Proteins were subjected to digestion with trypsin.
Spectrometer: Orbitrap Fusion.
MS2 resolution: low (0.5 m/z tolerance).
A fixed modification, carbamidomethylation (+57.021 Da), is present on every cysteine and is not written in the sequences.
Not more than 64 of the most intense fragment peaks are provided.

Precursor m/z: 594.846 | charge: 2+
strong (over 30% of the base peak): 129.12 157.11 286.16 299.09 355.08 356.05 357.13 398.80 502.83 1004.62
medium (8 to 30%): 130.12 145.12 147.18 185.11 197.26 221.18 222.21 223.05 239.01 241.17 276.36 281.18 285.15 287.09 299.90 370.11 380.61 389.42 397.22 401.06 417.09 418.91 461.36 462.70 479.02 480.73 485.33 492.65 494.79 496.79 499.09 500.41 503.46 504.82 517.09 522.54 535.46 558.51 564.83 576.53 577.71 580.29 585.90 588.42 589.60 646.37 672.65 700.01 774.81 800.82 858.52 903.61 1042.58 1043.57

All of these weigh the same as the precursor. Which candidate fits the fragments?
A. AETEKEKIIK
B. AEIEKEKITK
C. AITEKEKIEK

C.

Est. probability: 0.99
Labelled peaks:
y(1)+	147.18
y(3)+	389.42
y(5)+	646.37
y(7)+	903.61
y(8)+	1004.62
y(8)++	502.83
b(2)+	185.11
b(3)+	286.16
b(9)+	1042.58
y(1)-H2O+	129.12
b(4)-H2O+	397.22
a(2)+	157.11
precursor-H2O++	585.90
b(9)+ 13C	1043.57